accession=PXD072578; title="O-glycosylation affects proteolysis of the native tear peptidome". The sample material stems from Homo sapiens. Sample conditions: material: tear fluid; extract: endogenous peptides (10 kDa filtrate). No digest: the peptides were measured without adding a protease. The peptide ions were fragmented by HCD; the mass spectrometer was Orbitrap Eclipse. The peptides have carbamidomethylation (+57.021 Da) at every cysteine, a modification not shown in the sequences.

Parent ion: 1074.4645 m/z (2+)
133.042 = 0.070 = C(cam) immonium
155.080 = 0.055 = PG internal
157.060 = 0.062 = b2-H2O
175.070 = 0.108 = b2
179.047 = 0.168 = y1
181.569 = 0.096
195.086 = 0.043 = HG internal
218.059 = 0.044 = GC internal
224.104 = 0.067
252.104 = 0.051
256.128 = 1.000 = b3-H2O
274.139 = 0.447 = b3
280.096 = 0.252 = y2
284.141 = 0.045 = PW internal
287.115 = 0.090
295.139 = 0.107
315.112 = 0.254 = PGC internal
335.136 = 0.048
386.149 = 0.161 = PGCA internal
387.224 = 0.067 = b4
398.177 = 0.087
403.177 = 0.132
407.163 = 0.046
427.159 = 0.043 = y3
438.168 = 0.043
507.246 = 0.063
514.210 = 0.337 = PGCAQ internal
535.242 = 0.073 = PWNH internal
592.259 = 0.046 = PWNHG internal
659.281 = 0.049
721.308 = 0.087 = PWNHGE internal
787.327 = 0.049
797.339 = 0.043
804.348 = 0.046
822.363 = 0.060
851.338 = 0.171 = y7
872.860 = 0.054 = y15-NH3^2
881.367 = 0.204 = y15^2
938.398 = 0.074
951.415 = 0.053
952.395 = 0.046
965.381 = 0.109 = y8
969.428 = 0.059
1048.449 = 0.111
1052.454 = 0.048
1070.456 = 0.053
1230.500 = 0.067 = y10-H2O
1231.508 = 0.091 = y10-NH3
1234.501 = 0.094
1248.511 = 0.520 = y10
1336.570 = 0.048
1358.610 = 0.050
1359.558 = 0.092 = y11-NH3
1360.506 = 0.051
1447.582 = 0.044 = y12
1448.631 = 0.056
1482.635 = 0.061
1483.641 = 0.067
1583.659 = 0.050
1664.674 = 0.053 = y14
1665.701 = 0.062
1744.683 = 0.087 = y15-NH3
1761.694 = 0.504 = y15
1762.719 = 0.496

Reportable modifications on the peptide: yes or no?
No, none to report.

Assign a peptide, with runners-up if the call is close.
#1 SSVLPGCAQPWNHGETFTC [0.99]

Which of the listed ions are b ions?
b2, b3 and b4.

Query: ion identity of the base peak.
The ion at m/z 256.128 is b3-H2O, corresponding to the first 3 residues (SSV), charge 1+ after loss of water.

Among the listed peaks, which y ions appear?
y1, y2, y3, y7, y8, y10, y12, y14 and y15.

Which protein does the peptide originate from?
Immunoglobulin alpha-2 heavy chain (P0DOX2), residues 288 to 306 (not unique: other genes encoding it, 1).